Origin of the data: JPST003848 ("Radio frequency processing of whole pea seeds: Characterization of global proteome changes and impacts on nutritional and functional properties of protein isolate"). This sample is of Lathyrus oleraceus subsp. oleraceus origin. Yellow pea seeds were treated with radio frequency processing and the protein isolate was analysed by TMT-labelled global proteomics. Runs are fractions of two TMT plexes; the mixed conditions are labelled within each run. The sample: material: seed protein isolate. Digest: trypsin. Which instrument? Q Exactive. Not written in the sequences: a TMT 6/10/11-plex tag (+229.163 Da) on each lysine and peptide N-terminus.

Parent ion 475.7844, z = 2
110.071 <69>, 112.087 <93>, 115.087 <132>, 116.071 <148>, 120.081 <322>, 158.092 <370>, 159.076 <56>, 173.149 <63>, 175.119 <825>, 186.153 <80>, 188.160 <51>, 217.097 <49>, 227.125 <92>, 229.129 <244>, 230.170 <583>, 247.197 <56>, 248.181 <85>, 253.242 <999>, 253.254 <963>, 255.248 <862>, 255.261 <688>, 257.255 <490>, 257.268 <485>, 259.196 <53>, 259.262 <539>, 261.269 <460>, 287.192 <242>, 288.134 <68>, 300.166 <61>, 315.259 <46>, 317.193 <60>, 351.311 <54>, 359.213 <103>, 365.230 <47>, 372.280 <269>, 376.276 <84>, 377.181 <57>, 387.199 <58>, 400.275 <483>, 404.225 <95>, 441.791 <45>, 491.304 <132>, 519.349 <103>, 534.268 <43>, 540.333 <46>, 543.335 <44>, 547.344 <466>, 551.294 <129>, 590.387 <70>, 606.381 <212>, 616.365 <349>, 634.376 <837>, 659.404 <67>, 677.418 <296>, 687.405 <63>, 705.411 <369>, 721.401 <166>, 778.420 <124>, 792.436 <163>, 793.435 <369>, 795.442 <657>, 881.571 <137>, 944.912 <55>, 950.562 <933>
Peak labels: y1 = 175.119, y3 = 317.193, y4 = 404.225, y5 = 551.294, b1 = 287.192, b2 = 400.275, b3 = 547.344, b4 = 634.376, b5 = 705.411, y1-NH3 = 158.092, y2-NH3 = 229.129, y3-NH3 = 300.166, y4-NH3 = 387.199, y5-NH3 = 534.268, b4-H2O = 616.365, b5-H2O = 687.405, a1 = 259.196, a2 = 372.280, a3 = 519.349, a4 = 606.381, a5 = 677.418, precursor = 950.562, internal FSAA = 377.181, immonium R-NH3 = 112.087, immonium F = 120.081, tag ion = 230.170
Sequence: GLFSAAR
Reliability: confident, 99%
PTMs: only the fixed ones
Calculated monoisotopic mass: 949.5548 Da
Precursor error: -0.6 ppm
Bonds covered: 6 of 6
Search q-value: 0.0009
Protein match: Sulfurtransferase (KIW84_010268, A0A9D4YKE6)
Protein positions: 167-173
Protein's organism: Pisum sativum
Neutral mass: 949.554 Da
Order not fixed by the main ion series: none